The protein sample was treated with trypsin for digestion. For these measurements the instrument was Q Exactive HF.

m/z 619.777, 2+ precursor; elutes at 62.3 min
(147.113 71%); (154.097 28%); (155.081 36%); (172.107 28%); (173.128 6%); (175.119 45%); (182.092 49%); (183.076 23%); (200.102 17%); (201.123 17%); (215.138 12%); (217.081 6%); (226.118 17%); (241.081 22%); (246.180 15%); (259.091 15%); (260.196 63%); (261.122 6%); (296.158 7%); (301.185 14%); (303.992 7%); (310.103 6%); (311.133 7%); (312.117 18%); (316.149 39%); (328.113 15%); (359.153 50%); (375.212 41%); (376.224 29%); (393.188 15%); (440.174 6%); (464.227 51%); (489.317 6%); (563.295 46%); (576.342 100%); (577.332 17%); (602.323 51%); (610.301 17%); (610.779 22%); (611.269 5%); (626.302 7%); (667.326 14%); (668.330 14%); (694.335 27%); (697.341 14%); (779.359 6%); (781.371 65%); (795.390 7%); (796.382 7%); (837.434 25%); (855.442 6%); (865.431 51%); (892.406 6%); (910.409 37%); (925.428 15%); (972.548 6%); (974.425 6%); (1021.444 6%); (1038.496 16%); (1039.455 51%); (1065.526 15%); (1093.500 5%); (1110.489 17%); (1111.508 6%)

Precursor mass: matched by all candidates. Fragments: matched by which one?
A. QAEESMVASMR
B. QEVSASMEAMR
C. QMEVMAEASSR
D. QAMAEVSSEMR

A

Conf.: high, 99%
Fragment matches: 172.11 (a2+); 175.12 (y1+); 182.09 (b2-H2O+); 183.08 (b2-NH3+); 200.10 (b2+); 311.13 (b3-H2O+); 312.12 (b3-NH3+); 393.19 (y3+); 440.17 (b4-H2O+); 464.23 (y4+); 563.30 (y5+); 611.27 (parent-NH3++); 694.34 (y6+); 781.37 (y7+); 892.41 (y8-H2O+); 910.41 (y8+); 1021.44 (y9-H2O+); 1039.46 (y9+); 1110.49 (y10+)